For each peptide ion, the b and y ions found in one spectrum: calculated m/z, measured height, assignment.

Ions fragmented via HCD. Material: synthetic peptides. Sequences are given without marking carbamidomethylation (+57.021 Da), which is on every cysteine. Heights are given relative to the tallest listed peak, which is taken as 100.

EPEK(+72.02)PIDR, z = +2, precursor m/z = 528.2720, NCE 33
175.119 21 y1
227.103 2 b2
250.645 3 y4 2+
290.146 7 y2
350.703 3 y5 2+
403.230 4 y3
463.751 5 y7 2+
500.283 100 y4
700.399 8 y5
829.441 11 y6

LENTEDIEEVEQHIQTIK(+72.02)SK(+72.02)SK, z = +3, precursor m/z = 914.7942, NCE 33
147.113 66 y1
234.145 34 y2
243.134 100 b2
357.177 50 b3
521.293 42 y4
657.375 27 y10 2+
721.404 65 y11 2+
721.409 65 y5
899.981 38 y14 2+
935.541 37 y7
964.502 51 y15 2+
1063.599 35 y8
1078.558 33 y17 2+
1143.079 45 y18 2+
1176.683 52 y9
1570.844 41 y12

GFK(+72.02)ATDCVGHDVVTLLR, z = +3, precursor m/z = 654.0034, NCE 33
175.119 24 y1
205.097 20 b2
288.203 10 y2
401.287 6 y3
405.213 51 b3
426.681 1 b7 2+
476.250 5 b4
476.782 14 y8 2+
502.335 23 y4
505.293 12 y9 2+
554.827 7 y10 2+
601.403 22 y5
700.472 31 y6
815.499 49 y7
952.557 29 y8
1009.579 100 y9
1108.647 20 y10

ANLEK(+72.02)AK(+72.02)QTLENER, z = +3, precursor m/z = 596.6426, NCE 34
175.119 89 y1
186.087 61 b2
299.171 19 b3
304.162 16 y2
418.204 29 y3
428.214 8 b4
545.280 8 y8 2+
547.247 76 y4
628.330 20 b5
660.331 57 y5
699.367 18 b6
761.379 100 y6
889.437 68 y7
899.483 11 b7
1089.553 21 y8
1160.591 12 y9

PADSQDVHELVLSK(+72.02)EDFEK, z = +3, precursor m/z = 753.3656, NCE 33
147.113 55 y1
169.097 23 b2
276.155 10 y2
284.124 24 b3
423.224 23 y3
425.688 38 b8 2+
490.209 100 b9 2+
538.251 22 y4
546.751 31 b10 2+
596.286 26 b11 2+
614.242 26 b6
667.293 21 y5
713.310 17 b7
773.393 8 y12 2+
867.409 22 y6
954.441 60 y7
1045.500 11 y17 2+
1067.526 48 y8
1081.018 29 y18 2+
1092.496 18 b10
1166.594 42 y9
1191.564 69 b11
1279.678 32 y10
1408.721 28 y11
1545.780 14 y12

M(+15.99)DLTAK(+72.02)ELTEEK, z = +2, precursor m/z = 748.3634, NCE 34
147.113 9 y1
263.070 18 b2
276.155 3 y2
376.154 13 b3
506.246 9 y4
619.330 4 y5
748.372 100 y6
948.488 9 y7
1019.526 10 y8
1120.573 16 y9
1233.657 3 y10
1348.684 2 y11

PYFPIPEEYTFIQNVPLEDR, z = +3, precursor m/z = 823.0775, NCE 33
175.119 25 y1
261.123 33 b2
290.146 14 y2
315.166 14 y5 2+
408.192 30 b3
419.188 5 y3
505.245 15 b4
532.273 5 y4
618.329 31 b5
629.325 100 y5
728.394 16 y6
842.437 38 y7
844.424 9 b7
970.495 43 y8
973.467 8 b8
1083.579 18 y9
1136.530 4 b9
1230.648 10 y10
1237.578 5 b10
1331.695 4 y11
1625.789 3 b13

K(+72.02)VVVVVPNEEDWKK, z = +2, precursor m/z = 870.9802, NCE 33
147.113 2 y1
275.208 3 y2
300.192 64 b2
399.260 73 b3
461.287 13 y3
498.329 33 b4
523.251 4 y8 2+
572.785 1 y9 2+
576.314 8 y4
597.397 16 b5
622.320 1 y10 2+
696.465 2 b6
705.357 5 y5
721.388 1 y12 2+
834.399 3 y6
948.442 4 y7
1045.495 100 y8
1144.563 40 y9
1243.632 41 y10
1342.700 35 y11
1441.769 32 y12
1540.837 3 y13

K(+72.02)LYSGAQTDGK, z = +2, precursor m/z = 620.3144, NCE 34
147.113 3 y1
204.134 12 y2
314.207 27 b2
319.161 8 y3
420.209 20 y4
463.714 1 y9 2+
477.271 17 b3
548.267 6 y5
564.303 1 b4
619.305 6 y6
621.324 1 b5
676.326 22 y7
692.361 1 b6
763.358 44 y8
926.421 100 y9
1039.505 18 y10

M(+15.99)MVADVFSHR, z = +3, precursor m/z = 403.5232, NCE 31
156.593 1 y2 2+
175.119 100 y1
200.109 6 y3 2+
273.643 5 y4 2+
279.083 9 b2
312.178 5 y2
323.177 2 y5 2+
378.152 4 b3
380.690 2 y6 2+
399.210 27 y3
416.209 4 y7 2+
449.189 1 b4
465.743 2 y8 2+
546.278 14 y4
564.216 5 b5
645.347 7 y5
760.374 5 y6
831.411 7 y7
930.479 1 y8

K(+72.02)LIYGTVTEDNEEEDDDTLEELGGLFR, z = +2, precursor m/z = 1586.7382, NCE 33
314.207 100 b2
427.292 84 b3
549.314 52 y5
662.398 44 y6
1249.642 42 y11

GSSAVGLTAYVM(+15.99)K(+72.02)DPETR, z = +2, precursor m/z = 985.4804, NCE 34
175.119 16 y1
232.093 4 b3
276.167 12 y2
303.130 15 b4
402.198 5 b5
502.262 100 y4
572.304 3 b7
617.289 6 y5
817.405 7 y6
964.440 11 y7
1063.509 16 y8
1226.572 21 y9
1297.609 17 y10
1398.657 22 y11
1511.741 4 y12
1568.762 14 y13